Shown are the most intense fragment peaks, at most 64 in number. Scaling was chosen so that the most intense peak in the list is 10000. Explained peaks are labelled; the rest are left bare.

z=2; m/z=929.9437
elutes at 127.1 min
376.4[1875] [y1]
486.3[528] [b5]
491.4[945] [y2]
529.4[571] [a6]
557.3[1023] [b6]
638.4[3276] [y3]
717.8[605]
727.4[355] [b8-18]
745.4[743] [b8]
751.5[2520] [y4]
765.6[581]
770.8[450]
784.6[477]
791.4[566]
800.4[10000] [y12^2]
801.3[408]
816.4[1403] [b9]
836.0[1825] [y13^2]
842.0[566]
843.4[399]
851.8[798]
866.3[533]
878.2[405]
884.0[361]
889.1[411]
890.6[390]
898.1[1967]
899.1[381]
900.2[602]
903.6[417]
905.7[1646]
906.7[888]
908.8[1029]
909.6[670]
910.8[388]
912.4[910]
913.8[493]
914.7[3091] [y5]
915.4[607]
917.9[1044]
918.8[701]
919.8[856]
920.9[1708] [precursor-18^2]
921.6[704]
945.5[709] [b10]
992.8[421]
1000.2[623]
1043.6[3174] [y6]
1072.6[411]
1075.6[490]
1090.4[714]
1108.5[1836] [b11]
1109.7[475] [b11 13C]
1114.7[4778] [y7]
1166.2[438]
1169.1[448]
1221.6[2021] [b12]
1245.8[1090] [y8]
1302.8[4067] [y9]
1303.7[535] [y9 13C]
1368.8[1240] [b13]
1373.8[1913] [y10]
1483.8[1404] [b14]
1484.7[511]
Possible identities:
#1 MGAPEAGMAEYLFDK[TMT6plex] [0.99]
Bonds covered: 12 of 14; Protein: Ferritin heavy chain (Fth1, P09528); Stretches of unproven order: M1-G2, P4-E5

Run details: Derived from Mus musculus. Sample details: strain: Diversity Outbred; material: heart; mixed in run: 10 mice of ages 6, 12 and 18 months, both sexes. Proteins were proteolysed with trypsin. The mass spectrometer used was Orbitrap Fusion, with CID as the fragmentation method. Fragment tolerance: 0.5 m/z.